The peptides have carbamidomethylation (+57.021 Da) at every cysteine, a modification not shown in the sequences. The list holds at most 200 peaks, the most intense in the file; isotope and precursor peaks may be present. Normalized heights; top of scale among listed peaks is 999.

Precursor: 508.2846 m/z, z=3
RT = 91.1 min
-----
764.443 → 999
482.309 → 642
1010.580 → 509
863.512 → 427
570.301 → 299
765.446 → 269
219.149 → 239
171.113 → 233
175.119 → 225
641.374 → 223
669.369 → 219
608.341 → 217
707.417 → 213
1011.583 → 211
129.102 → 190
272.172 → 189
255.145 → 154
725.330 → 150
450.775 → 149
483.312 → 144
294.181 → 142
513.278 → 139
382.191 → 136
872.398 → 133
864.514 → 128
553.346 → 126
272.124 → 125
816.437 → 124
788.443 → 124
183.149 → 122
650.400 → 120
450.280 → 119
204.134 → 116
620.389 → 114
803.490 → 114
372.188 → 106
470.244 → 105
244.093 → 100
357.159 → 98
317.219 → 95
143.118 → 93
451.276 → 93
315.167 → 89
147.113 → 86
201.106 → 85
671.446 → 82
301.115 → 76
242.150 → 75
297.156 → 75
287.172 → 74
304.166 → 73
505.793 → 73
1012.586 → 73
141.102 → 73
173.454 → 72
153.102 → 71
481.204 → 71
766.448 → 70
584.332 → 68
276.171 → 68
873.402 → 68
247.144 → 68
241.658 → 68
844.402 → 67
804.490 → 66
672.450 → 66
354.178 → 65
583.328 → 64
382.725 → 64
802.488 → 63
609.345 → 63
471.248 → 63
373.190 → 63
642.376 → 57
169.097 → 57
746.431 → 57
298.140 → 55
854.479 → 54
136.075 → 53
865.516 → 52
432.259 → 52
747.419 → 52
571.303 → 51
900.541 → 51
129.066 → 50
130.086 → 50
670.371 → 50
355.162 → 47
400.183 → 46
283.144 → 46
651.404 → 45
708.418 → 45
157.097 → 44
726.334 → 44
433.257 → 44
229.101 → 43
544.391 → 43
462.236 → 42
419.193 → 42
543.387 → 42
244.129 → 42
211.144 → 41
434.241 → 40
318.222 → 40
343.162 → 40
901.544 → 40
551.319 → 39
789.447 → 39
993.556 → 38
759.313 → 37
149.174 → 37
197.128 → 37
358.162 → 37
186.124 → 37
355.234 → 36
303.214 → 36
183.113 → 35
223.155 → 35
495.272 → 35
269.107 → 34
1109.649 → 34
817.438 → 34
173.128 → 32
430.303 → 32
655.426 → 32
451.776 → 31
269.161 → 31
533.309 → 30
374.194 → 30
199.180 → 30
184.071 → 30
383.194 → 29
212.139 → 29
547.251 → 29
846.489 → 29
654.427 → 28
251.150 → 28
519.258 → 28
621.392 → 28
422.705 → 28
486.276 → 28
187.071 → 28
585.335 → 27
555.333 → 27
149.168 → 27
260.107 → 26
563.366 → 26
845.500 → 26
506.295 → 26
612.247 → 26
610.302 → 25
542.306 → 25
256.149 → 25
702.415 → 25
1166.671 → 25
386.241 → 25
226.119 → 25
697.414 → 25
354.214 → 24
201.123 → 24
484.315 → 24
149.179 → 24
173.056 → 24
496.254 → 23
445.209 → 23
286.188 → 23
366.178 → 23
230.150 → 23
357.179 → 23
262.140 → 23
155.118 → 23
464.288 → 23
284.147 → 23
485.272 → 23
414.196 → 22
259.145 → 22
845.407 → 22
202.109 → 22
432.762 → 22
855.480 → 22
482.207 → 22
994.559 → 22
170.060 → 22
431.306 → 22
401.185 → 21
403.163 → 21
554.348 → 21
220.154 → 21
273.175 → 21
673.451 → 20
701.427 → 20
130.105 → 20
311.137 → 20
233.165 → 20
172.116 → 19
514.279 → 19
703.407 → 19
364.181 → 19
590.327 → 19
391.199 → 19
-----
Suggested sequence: unknown
Precursor neutral mass: 1521.832 Da
Part of the spectrum fits: IPMQLIIGK, 2+, precursor 506.82. Ions: y1 147.113, y2 204.134, b2 211.144, y3 317.219, y4 430.303, b4 470.244, y5 543.387, b5 583.328, y6 671.446, y7 802.488

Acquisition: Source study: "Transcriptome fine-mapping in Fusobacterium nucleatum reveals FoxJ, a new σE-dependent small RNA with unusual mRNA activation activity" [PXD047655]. Organism(s): Fusobacterium nucleatum subsp. nucleatum ATCC 23726. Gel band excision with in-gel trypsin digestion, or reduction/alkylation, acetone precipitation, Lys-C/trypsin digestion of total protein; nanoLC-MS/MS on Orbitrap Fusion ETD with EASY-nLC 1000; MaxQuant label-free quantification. The protein sample was treated with trypsin for digestion. Note that the data were acquired on Orbitrap Fusion with HCD fragmentation.